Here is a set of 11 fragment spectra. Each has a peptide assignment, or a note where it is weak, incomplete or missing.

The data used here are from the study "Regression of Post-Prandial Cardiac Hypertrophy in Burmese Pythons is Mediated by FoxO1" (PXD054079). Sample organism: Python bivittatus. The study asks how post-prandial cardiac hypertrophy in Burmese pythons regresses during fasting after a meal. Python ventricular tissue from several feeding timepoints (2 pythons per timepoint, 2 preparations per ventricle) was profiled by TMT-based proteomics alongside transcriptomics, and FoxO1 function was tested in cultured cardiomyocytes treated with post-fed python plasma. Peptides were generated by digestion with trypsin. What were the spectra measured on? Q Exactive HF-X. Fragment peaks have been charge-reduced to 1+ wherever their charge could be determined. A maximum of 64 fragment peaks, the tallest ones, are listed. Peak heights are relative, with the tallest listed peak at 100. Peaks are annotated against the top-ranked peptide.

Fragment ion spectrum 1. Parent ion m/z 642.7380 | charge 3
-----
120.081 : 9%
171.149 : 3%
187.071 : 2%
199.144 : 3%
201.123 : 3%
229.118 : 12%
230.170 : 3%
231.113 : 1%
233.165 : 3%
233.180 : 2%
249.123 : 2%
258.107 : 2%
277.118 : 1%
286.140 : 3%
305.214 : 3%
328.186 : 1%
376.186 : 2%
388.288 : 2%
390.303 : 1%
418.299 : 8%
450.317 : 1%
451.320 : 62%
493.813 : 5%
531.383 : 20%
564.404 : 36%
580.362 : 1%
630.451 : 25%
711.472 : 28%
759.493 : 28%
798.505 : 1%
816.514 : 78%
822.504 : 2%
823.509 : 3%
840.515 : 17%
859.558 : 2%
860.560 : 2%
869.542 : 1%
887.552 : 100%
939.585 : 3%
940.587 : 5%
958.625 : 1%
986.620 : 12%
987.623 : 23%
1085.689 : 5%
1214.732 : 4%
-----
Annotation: 451.32 -> y1+ +K(+304.21) | 564.40 -> y2+ +I | 711.47 -> y3+ +F | 840.52 -> y4+ +E | 939.59 -> y5+ +V | 418.30 -> b1+ +(+304.21)-L | 531.38 -> b2+ +I | 630.45 -> b3+ +V | 759.49 -> b4+ +E | 816.51 -> b5+ +G | 887.55 -> b6+ +A | 986.62 -> b7+ +V | 1085.69 -> b8+ +V | 1214.73 -> b9+ +E | 822.50 -> y4-H2O+ | 798.51 -> b5-H2O+ | 869.54 -> b6-H2O+ | 390.30 -> a1+ | 859.56 -> a6+ | 958.63 -> a7+ | 171.15 -> int. VV-CO | 187.07 -> int. EG | 199.14 -> int. VV | 201.12 -> int. VE-CO | 229.12 -> int. VE | 249.12 -> int. EF-CO | 258.11 -> int. EGA | 277.12 -> int. EF | 286.14 -> int. VEG | 328.19 -> int. VVE | 376.19 -> int. VEF | 120.08 -> imm. F | 305.21 -> tag ion | 823.51 -> y4-H2O+ M+1 | 860.56 -> a6+ M+1 | 940.59 -> y5+ M+1 | 987.62 -> b7+ M+1
Top candidate: (+304.21)-LIVEGAVVEFIK(+304.21) selected as M+1, probability 99%
Modified residues: a TMTpro tag on the N-terminus and a TMTpro tag on K12
Organism: Python bivittatus

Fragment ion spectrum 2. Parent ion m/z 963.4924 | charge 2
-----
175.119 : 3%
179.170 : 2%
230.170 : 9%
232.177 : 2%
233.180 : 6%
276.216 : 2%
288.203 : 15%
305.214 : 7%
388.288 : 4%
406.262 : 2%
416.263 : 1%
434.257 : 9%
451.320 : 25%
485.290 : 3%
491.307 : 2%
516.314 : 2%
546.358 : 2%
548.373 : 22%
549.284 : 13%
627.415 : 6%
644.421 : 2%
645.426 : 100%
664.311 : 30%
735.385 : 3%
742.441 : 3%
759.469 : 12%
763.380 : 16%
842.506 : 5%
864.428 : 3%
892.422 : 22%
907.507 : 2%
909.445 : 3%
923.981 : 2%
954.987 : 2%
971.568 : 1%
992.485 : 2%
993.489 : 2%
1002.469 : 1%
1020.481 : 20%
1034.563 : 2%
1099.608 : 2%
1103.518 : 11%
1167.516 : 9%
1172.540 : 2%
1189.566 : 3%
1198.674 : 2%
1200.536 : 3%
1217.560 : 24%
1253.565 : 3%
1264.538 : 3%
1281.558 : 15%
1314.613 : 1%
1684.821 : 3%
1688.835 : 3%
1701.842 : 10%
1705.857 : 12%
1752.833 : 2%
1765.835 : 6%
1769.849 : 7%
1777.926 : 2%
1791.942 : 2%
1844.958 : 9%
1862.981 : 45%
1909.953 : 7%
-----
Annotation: 451.32 -> y1+ +K(+304.21) | 548.37 -> y2+ +P | 645.43 -> y3+ +P | 759.47 -> y4+ +N | 1034.56 -> y6+ +QM(+15.99) | 434.26 -> b1+ +(+304.21)-E | 549.28 -> b2+ +D | 664.31 -> b3+ +D | 763.38 -> b4+ +V | 892.42 -> b5+ +Q(+0.98) | 1020.48 -> b6+ +Q | 1167.52 -> b7+ +M(+15.99) | 1281.56 -> b8+ +N | 627.42 -> y3-H2O+ | 742.44 -> y4-NH3+ | 842.51 -> y5-CH4SO+ | 1099.61 -> y7-CH4SO+ | 1198.67 -> y8-CH4SO+ | 1002.47 -> b6-H2O+ | 1103.52 -> b7-CH4SO+ | 1217.56 -> b8-CH4SO+ | 1264.54 -> b8-NH3+ | 1314.61 -> b9-CH4SO+ | 406.26 -> a1+ | 735.39 -> a4+ | 864.43 -> a5+ | 992.49 -> a6+ | 1253.57 -> a8+ | 954.99 -> precursor-NH3++ | 305.21 -> tag ion | 993.49 -> a6+ M+1
Top candidate: (+304.21)-EDDVQ(+0.98)QM(+15.99)NPPK(+304.21), probability 99%
Modified residues: a TMTpro tag on the N-terminus, deamidation on Q5, oxidation on M7 and a TMTpro tag on K11
Organism: Python bivittatus

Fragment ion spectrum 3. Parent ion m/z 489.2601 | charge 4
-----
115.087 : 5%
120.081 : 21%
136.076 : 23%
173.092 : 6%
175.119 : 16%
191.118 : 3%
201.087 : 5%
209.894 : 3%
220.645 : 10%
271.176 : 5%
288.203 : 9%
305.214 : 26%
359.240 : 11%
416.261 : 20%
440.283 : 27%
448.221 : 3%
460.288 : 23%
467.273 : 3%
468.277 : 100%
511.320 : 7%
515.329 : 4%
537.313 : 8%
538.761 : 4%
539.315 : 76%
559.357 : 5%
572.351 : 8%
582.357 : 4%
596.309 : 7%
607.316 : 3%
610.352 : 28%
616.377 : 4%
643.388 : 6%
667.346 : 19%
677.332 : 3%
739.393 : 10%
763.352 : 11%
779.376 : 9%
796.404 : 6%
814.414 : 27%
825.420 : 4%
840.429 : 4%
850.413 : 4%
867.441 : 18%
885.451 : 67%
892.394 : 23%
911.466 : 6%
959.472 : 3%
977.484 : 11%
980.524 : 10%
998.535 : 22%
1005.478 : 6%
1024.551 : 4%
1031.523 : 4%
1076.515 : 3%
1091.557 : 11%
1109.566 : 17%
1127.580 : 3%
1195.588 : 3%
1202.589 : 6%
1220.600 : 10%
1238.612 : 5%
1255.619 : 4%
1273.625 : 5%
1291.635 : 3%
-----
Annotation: 175.12 -> y1+ +R | 288.20 -> y2+ +L | 359.24 -> y3+ +A | 460.29 -> y4+ +T | 559.36 -> y5+ +V | 468.28 -> b1+ +(+304.21)-Y | 539.32 -> b2+ +A | 610.35 -> b3+ +A | 763.35 -> b4+ +E(+23.96) | 892.39 -> b5+ +E | 1005.48 -> b6+ +I | 1076.52 -> b7+ +A | 271.18 -> y2-NH3+ | 440.28 -> a1+ | 511.32 -> a2+ | 582.36 -> a3+ | 977.48 -> a6+ | 173.09 -> int. AT | 120.08 -> imm. F | 136.08 -> imm. Y | 305.21 -> tag ion
Top candidate: (+304.21)-YAAEEIAFATVTALR and an aluminium ion in place of three protons (+23.958 Da), position not fixed by the fragments, probability 90%
Organism: Python bivittatus

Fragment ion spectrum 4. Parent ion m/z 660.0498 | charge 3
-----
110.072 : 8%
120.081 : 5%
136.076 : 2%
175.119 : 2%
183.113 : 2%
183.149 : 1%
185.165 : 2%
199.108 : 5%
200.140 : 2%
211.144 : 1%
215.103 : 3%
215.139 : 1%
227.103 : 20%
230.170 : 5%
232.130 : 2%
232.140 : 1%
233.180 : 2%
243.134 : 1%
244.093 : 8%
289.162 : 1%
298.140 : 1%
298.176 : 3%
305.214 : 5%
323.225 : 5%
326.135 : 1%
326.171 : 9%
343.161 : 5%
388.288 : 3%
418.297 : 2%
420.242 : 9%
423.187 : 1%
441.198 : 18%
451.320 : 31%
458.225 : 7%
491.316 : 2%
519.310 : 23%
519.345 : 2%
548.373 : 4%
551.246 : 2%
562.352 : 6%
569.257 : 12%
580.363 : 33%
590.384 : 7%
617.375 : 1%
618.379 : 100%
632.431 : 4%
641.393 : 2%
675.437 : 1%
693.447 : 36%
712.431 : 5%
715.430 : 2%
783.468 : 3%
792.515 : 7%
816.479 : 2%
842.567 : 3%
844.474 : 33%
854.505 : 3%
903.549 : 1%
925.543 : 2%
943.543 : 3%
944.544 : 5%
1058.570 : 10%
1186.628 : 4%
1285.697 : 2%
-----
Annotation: 451.32 -> y1+ +K(+304.21) | 580.36 -> y2+ +E | 693.45 -> y3+ +L | 792.52 -> y4+ +V | 420.24 -> b1+ +(+304.21)-D | 519.31 -> b2+ +V | 618.38 -> b3+ +V | 715.43 -> b4+ +P | 844.47 -> b5+ +E | 943.54 -> b6+ +V | 1058.57 -> b7+ +N(+0.98) | 1186.63 -> b8+ +Q | 1285.70 -> b9+ +V | 562.35 -> y2-H2O+ | 675.44 -> y3-H2O+ | 903.55 -> y5-NH3+ | 491.32 -> a2+ | 590.38 -> a3+ | 816.48 -> a5+ | 199.11 -> int. PE-CO | 215.10 -> int. VN(+0.98) | 215.14 -> int. LE-CO | 227.10 -> int. PE | 243.13 -> int. LE | 244.09 -> int. N(+0.98)Q | 326.17 -> int. VPE | 343.16 -> int. VN(+0.98)Q | 441.20 -> int. PEVN(+0.98) | 569.26 -> int. PEVN(+0.98)Q | 305.21 -> tag ion
Top candidate: (+304.21)-DVVPEVN(+0.98)QVLEK(+304.21), probability 98%
Modified residues: a TMTpro tag on the N-terminus, deamidation on N7 and a TMTpro tag on K12
Organism: Python bivittatus

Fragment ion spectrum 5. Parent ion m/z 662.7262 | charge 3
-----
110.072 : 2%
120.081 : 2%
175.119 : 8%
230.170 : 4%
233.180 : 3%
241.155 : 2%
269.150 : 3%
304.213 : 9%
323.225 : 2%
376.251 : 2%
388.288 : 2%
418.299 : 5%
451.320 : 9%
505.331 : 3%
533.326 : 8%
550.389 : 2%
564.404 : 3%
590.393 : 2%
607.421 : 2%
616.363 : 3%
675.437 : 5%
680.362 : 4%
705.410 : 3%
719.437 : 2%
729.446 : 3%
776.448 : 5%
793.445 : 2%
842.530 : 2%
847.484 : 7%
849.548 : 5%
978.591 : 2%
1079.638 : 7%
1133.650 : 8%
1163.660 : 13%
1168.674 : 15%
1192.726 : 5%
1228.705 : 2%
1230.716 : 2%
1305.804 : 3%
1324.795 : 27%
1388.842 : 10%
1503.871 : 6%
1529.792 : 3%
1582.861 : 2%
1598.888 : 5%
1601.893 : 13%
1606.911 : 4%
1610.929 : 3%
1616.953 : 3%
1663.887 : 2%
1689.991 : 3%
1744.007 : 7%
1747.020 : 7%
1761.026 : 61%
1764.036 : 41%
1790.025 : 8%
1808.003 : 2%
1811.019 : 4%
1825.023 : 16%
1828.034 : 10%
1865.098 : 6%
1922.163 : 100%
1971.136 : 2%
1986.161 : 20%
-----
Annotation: 175.12 -> y1+ +R | 607.42 -> y2+ +K(+304.21) | 304.21 -> y2++ | 849.55 -> y4+ +LE | 978.59 -> y5+ +E | 1079.64 -> y6+ +T | 1192.73 -> y7+ +L | 1305.80 -> y8+ +I | 418.30 -> b1+ +(+304.21)-L | 533.33 -> b2+ +D | 680.36 -> b3+ +M(+15.99) | 793.45 -> b4+ +I | 590.39 -> y2-NH3+ | 719.44 -> y3-NH3+ | 1388.84 -> y9-CH4SO+ | 1503.87 -> y10-CH4SO+ | 616.36 -> b3-CH4SO+ | 729.45 -> b4-CH4SO+ | 842.53 -> b5-CH4SO+ | 505.33 -> a2+
Top candidate: (+304.21)-LDM(+15.99)ILTELEK(+304.21)R selected as M+1, probability 90%
Modified residues: a TMTpro tag on the N-terminus, oxidation on M3 and a TMTpro tag on K10
Organism: Python bivittatus

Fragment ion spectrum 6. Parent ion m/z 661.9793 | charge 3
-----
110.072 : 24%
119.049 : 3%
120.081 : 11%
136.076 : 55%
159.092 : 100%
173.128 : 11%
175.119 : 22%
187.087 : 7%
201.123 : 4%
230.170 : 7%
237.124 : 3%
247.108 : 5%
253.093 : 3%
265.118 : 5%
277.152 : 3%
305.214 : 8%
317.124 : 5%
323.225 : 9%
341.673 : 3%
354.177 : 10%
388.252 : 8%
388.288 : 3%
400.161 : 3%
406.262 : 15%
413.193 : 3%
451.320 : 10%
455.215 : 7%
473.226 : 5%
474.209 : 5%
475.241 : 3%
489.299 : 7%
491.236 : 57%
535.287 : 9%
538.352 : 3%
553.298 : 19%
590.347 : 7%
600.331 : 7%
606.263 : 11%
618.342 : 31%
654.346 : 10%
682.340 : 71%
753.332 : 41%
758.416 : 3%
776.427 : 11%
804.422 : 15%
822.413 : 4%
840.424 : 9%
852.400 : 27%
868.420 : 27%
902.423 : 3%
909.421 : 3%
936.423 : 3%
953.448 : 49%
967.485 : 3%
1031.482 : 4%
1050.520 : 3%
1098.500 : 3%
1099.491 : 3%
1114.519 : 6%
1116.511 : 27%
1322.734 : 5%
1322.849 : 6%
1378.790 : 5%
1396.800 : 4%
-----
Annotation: 175.12 -> y1+ +R | 491.24 -> y3+ +H(+15.99)Y | 606.26 -> y4+ +D | 753.33 -> y5+ +F | 852.40 -> y6+ +V | 953.45 -> y7+ +T | 1116.51 -> y8+ +Y | 406.26 -> b1+ +(+304.21)-T | 553.30 -> b2+ +M(+15.99) | 682.34 -> b3+ +E | 868.42 -> b4+ +W | 1031.48 -> b5+ +Y | 473.23 -> y3-H2O+ | 474.21 -> y3-NH3+ | 936.42 -> y7-NH3+ | 1098.50 -> y8-H2O+ | 1099.49 -> y8-NH3+ | 489.30 -> b2-CH4SO+ | 535.29 -> b2-H2O+ | 618.34 -> b3-CH4SO+ | 804.42 -> b4-CH4SO+ | 967.49 -> b5-CH4SO+ | 1114.52 -> b6-H2O+ | 654.35 -> a3+ | 840.42 -> a4+ | 173.13 -> int. TV-CO | 201.12 -> int. TV | 237.12 -> int. YT-CO | 247.11 -> int. YT-H2O | 265.12 -> int. YT | 317.12 -> int. H(+15.99)Y | 110.07 -> imm. H | 120.08 -> imm. F | 136.08 -> imm. Y | 159.09 -> imm. W | 305.21 -> tag ion
Top candidate: (+304.21)-TM(+15.99)EWYTVFDH(+15.99)YR, probability 45%

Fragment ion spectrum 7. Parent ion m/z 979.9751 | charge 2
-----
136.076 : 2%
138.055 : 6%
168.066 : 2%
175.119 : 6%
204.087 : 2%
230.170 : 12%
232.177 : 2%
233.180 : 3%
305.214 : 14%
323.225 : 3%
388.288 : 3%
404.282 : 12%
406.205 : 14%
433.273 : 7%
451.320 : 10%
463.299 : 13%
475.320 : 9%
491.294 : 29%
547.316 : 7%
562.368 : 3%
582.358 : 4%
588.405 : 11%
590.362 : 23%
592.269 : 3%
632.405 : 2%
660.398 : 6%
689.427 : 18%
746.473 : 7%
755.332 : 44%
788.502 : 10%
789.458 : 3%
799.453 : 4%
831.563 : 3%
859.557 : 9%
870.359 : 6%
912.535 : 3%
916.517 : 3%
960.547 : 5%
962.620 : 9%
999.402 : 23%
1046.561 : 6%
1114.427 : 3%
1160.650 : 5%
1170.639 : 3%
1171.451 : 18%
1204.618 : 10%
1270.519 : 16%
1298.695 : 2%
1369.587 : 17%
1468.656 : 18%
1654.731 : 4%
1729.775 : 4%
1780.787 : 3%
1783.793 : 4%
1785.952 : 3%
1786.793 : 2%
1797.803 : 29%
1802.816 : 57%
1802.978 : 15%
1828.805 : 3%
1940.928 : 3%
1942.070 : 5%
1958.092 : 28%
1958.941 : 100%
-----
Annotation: 175.12 -> y1+ +R | 406.21 -> y4+ +GSS | 592.27 -> y6+ +GE | 755.33 -> y7+ +Y | 870.36 -> y8+ +N(+0.98) | 999.40 -> y9+ +E | 1114.43 -> y10+ +D | 1171.45 -> y11+ +G | 1270.52 -> y12+ +V | 1369.59 -> y13+ +V | 1468.66 -> y14+ +V | 491.29 -> b1+ +(+304.21)-W | 590.36 -> b2+ +V | 689.43 -> b3+ +V | 788.50 -> b4+ +V | 960.55 -> b6+ +GD | 1204.62 -> b8+ +EN(+0.98) | 463.30 -> a1+ | 562.37 -> a2+ | 1958.94 -> precursor+ | 136.08 -> imm. Y | 305.21 -> tag ion
Top candidate: (+304.21)-WVVVGDEN(+0.98)YGEGSSR, probability 99%
Modified residues: a TMTpro tag on the N-terminus and deamidation on N8
Organism: Python bivittatus

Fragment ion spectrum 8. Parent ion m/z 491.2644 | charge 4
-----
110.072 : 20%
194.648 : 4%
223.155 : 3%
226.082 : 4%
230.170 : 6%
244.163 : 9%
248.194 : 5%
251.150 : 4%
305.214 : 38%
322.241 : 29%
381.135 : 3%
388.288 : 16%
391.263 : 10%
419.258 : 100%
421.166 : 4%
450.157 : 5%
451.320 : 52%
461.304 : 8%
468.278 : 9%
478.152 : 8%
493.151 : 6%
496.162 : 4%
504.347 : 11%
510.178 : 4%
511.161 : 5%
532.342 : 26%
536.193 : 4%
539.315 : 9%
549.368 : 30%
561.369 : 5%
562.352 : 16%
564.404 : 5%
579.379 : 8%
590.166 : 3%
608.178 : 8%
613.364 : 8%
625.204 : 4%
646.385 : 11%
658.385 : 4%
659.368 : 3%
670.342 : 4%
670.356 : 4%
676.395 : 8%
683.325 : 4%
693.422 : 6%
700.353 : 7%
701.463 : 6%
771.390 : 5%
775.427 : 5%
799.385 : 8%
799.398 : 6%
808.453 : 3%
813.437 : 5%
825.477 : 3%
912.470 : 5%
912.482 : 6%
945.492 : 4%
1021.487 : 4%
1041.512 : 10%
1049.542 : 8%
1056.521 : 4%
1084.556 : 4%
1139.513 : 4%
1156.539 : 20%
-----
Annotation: 451.32 -> y1+ +K(+304.21) | 579.38 -> y2+ +Q | 693.42 -> y3+ +N | 419.26 -> b1+ +(+304.21)-N | 532.34 -> b2+ +I | 646.39 -> b3+ +N | 775.43 -> b4+ +E | 1041.51 -> b6+ +IE(+23.96) | 1156.54 -> b7+ +D | 561.37 -> y2-H2O+ | 562.35 -> y2-NH3+ | 676.40 -> y3-NH3+ | 1056.52 -> y6-H2O+ | 1139.51 -> b7-NH3+ | 391.26 -> a1+ | 504.35 -> a2+ | 496.16 -> int. E(+23.96)DLN | 510.18 -> int. NEIE(+23.96) | 511.16 -> int. EIE(+23.96)D | 305.21 -> tag ion
Top candidate: (+304.21)-NINEIEDLNQK(+304.21) and an aluminium ion in place of three protons (+23.958 Da), position not fixed by the fragments, probability 90%
Organism: Python bivittatus

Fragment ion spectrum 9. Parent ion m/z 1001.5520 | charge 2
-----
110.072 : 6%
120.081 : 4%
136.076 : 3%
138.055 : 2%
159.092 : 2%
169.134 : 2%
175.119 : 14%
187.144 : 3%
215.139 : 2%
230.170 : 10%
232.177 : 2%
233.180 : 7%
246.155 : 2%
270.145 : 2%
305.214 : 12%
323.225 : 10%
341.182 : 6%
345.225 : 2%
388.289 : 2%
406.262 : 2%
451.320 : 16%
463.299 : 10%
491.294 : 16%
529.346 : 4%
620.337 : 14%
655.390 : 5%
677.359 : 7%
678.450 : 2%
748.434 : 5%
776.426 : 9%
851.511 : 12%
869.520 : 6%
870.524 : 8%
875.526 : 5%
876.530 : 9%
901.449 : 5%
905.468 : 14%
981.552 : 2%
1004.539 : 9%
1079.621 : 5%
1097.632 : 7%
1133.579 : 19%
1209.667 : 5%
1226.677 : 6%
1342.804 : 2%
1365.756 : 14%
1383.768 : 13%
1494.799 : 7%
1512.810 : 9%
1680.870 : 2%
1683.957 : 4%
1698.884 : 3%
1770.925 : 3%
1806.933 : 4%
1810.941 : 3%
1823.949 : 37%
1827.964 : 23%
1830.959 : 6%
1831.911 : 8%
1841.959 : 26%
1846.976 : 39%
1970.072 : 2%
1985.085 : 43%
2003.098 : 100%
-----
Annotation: 175.12 -> y1+ +R | 246.16 -> y2+ +A | 345.23 -> y3+ +V | 529.35 -> y5+ +LA | 869.52 -> y8+ +P(+15.99)VQ | 1097.63 -> y10+ +VE | 1226.68 -> y11+ +E | 491.29 -> b1+ +(+304.21)-W | 620.34 -> b2+ +E | 677.36 -> b3+ +G | 776.43 -> b4+ +V | 905.47 -> b5+ +E | 1004.54 -> b6+ +V | 1133.58 -> b7+ +E | 1079.62 -> y10-H2O+ | 1810.94 -> b14-NH3+ | 463.30 -> a1+ | 748.43 -> a4+ | 341.18 -> int. P(+15.99)VQ | 159.09 -> imm. W | 305.21 -> tag ion
Top candidate: (+304.21)-WEGVEVEP(+15.99)VQLAVAR, probability 65%

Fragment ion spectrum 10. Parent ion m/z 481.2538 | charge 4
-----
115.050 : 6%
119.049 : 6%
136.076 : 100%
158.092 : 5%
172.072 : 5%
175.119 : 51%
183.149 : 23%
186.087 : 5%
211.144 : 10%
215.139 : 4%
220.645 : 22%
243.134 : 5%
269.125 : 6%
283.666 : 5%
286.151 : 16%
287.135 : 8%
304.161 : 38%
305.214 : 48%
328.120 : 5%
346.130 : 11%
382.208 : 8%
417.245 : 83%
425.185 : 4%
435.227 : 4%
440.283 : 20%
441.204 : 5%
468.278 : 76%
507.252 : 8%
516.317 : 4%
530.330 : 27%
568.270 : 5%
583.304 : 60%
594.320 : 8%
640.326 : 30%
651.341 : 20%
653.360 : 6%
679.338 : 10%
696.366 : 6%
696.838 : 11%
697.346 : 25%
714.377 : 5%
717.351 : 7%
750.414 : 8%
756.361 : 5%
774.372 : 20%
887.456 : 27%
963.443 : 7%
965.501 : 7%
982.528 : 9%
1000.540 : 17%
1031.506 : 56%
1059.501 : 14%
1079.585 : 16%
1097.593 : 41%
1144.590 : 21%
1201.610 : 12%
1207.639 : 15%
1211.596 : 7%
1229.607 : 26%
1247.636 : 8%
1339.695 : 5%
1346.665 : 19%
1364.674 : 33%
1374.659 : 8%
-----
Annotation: 175.12 -> y1+ +R | 328.12 -> y2+ +E(+23.96) | 441.20 -> y3+ +L | 717.35 -> y5+ +YI | 774.37 -> y6+ +G | 887.46 -> y7+ +L | 1000.54 -> y8+ +I | 1097.59 -> y9+ +P | 1339.70 -> y12+ +GGQ | 468.28 -> b1+ +(+304.21)-Y | 583.30 -> b2+ +D | 640.33 -> b3+ +G | 697.35 -> b4+ +G | 158.09 -> y1-NH3+ | 756.36 -> y6-H2O+ | 435.23 -> y7-H2O++ | 982.53 -> y8-H2O+ | 1079.59 -> y9-H2O+ | 1207.64 -> y10-H2O+ | 679.34 -> b4-H2O+ | 440.28 -> a1+ | 115.05 -> int. GG | 183.15 -> int. PI-CO | 186.09 -> int. GQ | 211.14 -> int. PI | 136.08 -> imm. Y | 305.21 -> tag ion
Top candidate: (+304.21)-YDGGQPILGYILER with an aluminium ion in place of three protons (+23.958 Da) (unlocalised), probability 90%
Organism: Python bivittatus

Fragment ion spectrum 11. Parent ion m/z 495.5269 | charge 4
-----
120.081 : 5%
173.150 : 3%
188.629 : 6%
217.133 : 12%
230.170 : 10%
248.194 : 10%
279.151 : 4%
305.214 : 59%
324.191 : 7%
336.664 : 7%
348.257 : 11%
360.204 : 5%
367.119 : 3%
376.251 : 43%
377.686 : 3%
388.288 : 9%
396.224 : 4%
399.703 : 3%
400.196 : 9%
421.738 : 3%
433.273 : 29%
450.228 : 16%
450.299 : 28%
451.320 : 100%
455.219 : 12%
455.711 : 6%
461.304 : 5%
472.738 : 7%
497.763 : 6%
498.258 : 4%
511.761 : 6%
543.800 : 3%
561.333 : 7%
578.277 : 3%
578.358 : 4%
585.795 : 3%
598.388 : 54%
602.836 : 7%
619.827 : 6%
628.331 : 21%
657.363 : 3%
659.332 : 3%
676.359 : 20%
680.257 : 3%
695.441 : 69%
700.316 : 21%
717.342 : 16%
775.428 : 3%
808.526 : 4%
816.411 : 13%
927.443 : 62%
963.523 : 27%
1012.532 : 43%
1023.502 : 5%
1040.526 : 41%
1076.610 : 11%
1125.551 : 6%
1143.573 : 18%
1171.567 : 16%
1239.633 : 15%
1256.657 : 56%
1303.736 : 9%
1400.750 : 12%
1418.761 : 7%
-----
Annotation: nothing assigned
Top candidate: no peptide assigned